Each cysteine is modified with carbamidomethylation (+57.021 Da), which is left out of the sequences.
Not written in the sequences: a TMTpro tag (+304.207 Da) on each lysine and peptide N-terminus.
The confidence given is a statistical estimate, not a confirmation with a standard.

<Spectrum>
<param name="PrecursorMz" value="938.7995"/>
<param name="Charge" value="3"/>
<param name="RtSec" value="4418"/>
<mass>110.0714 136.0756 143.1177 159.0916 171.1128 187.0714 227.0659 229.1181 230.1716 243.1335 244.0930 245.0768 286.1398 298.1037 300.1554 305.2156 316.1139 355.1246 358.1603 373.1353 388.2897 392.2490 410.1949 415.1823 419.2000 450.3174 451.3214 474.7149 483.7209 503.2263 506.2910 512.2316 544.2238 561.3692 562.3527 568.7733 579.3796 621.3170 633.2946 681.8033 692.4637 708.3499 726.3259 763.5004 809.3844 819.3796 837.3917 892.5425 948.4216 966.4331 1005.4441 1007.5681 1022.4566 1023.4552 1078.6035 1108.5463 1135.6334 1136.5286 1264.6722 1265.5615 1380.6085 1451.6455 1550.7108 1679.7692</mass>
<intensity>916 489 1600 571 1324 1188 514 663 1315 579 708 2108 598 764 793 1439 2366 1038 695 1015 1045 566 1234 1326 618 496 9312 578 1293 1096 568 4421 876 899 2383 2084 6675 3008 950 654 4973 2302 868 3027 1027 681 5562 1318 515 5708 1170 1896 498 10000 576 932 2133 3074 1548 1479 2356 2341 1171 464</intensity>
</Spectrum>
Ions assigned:
* 451.3214 = y1 +K
* 579.3796 = y2 +Q
* 692.4637 = y3 +L
* 763.5004 = y4 +A
* 892.5425 = y5 +E
* 1007.5681 = y6 +D
* 1078.6035 = y7 +A
* 1135.6334 = y8 +G
* 1264.6722 = y9 +E
* 392.2490 = b1 +S
* 506.2910 = b2 +N
* 621.3170 = b3 +D
* 708.3499 = b4 +S
* 837.3917 = b5 +E
* 966.4331 = b6 +E
* 1023.4552 = b7 +G
* 1380.6085 = b10 +LED
* 1451.6455 = b11 +A
* 1550.7108 = b12 +V
* 1679.7692 = b13 +E
* 561.3692 = y2-H2O
* 562.3527 = y2-NH3
* 819.3796 = b5-H2O
* 948.4216 = b6-H2O
* 1005.4441 = b7-H2O
* 143.1177 = internal GL-CO
* 171.1128 = internal GL
* 187.0714 = internal EG
* 227.0659 = internal ED-H2O
* 229.1181 = internal VE
* 243.1335 = internal LE
* 244.0930 = internal GAD
* 245.0768 = internal ED
* 286.1398 = internal DAV
* 298.1037 = internal EEG-H2O
* 300.1554 = internal EGL
* 316.1139 = internal EEG
* 358.1603 = internal LED
* 373.1353 = internal EGAD
* 415.1823 = internal GLED
* 305.2156 = cleaved tag
First choice: SNDSEEGLEDAVEGADEALQK 0.99
Mods: only the fixed ones
Molecular formula: C104[13C]14H190N26[15N]4O48
Theoretical neutral mass: 2813.3700 Da
Precursor error: +2.4 ppm
Share of listed intensity explained: 76%
Backbone bonds with an ion: 18 of 20

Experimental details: The sample was taken from Homo sapiens. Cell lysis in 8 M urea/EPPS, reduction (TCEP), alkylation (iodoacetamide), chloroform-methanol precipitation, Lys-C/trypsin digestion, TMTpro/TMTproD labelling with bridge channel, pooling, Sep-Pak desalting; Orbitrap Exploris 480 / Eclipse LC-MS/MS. Recorded for this sample: material: cells. Peptides were generated by digestion with trypsin. Acquired with HCD fragmentation.